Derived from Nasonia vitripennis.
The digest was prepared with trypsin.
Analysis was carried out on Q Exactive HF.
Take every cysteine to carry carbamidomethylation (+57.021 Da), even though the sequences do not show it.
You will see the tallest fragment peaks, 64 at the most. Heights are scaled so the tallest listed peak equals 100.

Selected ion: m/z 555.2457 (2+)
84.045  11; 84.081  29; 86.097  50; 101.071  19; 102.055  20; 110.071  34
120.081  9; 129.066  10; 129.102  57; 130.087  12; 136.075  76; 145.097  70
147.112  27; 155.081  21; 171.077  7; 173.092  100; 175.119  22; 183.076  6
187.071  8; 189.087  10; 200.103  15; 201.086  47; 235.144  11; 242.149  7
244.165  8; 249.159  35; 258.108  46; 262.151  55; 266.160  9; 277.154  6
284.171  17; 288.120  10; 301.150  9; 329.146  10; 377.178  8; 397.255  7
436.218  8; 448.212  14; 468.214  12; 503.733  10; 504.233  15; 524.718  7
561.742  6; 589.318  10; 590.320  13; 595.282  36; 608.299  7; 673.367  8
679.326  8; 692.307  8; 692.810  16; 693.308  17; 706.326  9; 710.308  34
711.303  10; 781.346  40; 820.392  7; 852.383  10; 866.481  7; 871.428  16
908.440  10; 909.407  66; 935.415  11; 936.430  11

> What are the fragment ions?
84.05 is imm E-H2O, 102.06 is imm E, 120.08 is imm F, 173.09 is a2, 175.12 is y1, 183.08 is b2-H2O, 200.10 is int(GAA), 201.09 is b2, 258.11 is b3, 262.15 is y2, 301.15 is a4, 329.15 is b4, 377.18 is y3, 448.21 is y4, 595.28 is y5, 710.31 is y6, 781.35 is y7, 852.38 is y8, 909.41 is y9

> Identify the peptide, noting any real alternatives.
{"AEGAADFADSR": 0.99}

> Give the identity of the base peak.
m/z 173.092 is labelled a2, which refers to the first 2 residues (AE), charge 1+, minus CO.

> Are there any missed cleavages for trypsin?
Zero missed sites.

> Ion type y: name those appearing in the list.
y1, y2, y3, y4, y5, y6, y7, y8 and y9.

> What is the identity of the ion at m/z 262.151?
The ion y2 gives the peak at m/z 262.151; it corresponds to the last 2 residues (SR), charge 1+.